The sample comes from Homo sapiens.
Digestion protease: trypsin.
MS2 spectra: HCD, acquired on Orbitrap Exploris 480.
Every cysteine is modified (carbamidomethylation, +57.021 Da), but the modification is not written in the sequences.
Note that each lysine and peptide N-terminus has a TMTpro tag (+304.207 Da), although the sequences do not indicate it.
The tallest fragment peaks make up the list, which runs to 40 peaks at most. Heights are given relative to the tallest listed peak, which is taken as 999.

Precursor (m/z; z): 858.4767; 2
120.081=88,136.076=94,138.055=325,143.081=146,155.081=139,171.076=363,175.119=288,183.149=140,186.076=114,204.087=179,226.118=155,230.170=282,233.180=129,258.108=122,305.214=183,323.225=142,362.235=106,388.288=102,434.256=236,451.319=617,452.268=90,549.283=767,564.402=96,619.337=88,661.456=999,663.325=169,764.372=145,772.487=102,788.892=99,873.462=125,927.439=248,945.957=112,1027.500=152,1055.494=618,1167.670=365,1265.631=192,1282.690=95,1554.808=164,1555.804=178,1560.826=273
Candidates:
1. EN(+0.98)SQYQPIK (confidence 99%)
Modifications: deamidation on N2 | Chemical formula: C64[13C]14H124N14[15N]4O24 | Monoisotopic mass: 1714.9387 Da | Precursor error: +0.1 ppm | Protein: Complement C5 (C5, P01031) | Position in protein: 1120-1128 | Organism: Homo sapiens | Observed mass: 1714.939 Da | Order taken from the database: S3-Q4
What each peak is: y_1 +K at 451.319 | y_2 +I at 564.402 | y_3 +P at 661.456 | y_7 at 1167.670 | y_8 +N(+0.98) at 1282.690 | b_1 +E at 434.256 | b_2 +N(+0.98) at 549.283 | b_4 +SQ at 764.372 | b_5 +Y at 927.439 | b_6 +Q at 1055.494 | b_8 +PI at 1265.631 | y_4-NH3 at 772.487 | a_6 at 1027.500 | int(QP) at 226.118 | immonium Y at 136.076 | cleaved tag at 305.214